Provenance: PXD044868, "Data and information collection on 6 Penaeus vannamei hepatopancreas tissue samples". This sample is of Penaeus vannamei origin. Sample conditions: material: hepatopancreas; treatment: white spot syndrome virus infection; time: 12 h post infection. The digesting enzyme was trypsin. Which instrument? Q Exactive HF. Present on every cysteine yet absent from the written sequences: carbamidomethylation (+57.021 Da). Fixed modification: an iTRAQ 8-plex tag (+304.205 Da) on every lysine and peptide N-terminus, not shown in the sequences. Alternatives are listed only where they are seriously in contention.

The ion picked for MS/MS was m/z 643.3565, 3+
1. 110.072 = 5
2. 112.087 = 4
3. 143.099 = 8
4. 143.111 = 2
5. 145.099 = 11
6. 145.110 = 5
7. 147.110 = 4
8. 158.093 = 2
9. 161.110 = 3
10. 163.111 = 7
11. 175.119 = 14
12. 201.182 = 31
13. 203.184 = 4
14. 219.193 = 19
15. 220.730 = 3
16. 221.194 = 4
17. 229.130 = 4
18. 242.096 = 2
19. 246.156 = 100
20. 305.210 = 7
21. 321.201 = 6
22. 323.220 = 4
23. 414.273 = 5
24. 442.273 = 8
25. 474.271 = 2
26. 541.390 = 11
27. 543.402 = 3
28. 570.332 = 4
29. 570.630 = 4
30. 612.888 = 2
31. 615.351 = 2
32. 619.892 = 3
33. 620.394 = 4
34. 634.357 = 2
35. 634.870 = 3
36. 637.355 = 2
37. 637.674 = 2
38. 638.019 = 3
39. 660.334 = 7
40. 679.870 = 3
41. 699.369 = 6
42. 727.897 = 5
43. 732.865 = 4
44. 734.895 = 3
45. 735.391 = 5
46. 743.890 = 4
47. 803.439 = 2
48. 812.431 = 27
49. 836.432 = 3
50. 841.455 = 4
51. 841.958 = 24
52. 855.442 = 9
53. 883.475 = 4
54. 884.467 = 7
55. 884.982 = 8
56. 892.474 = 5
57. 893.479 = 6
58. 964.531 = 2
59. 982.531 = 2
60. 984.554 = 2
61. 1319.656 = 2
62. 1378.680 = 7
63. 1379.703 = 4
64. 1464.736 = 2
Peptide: HQEHKGEIDAR
Reliability: very high, 99%
Could also be: nothing close
Elemental formula: C68[13C]14H134N26[15N]2O25 | Theoretical neutral mass: 1927.0485 Da | Precursor error: -0.4 ppm | Explained intensity: 46% | Bonds covered: 8 of 10 | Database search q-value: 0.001 | Species: Penaeus vannamei | Measured neutral mass: 1927.048 Da | Order taken from the database: G6-E7, I8-D9
Ion assignments:
ion	m/z
imm(H)	110.072
imm(R-NH3)	112.087
y1-NH3	158.093
y1	175.119
y2-NH3	229.130
y2	246.156
a1	414.273
b1	442.273
y4	474.271
b2	570.332
y8++	615.351
b5++	634.870
precursor-H2O+++	637.355
precursor-NH3+++	637.674
y6	660.334
y9++	679.870
b3	699.369
b7++	727.897
y10-H2O++	734.895
y10-NH3++	735.391
b4	836.432
b9++	841.958
precursor++	964.531